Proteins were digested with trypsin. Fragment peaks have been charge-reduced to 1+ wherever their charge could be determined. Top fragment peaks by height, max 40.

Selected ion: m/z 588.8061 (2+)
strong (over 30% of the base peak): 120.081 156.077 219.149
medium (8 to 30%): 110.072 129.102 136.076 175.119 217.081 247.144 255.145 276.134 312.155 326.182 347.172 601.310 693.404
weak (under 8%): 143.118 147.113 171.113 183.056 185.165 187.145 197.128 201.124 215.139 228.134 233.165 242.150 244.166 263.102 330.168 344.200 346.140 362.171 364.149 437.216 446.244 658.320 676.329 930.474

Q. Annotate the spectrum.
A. 156.077: y1 | 255.145: y2 | 326.182: y3 | 601.310: y5 | 930.474: y8 | 247.144: b2 | 362.171: b3 | 437.216: y4-NH3 | 219.149: a2 | 143.118: internal AV-CO | 171.113: internal AV | 187.145: internal TI-CO | 197.128: internal TI-H2O | 215.139: internal TI | 217.081: internal DT | 263.102: internal FD | 276.134: internal FQ | 312.155: internal DTI-H2O | 330.168: internal DTI | 346.140: internal FDT-H2O | 347.172: internal FQA | 364.149: internal FDT | 110.072: imm. H | 120.081: imm. F

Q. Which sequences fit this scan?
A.
1) VFDTIFQAVH | 0.99

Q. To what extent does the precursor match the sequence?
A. We calculate m/z 588.8060, so the error is +0.1 ppm.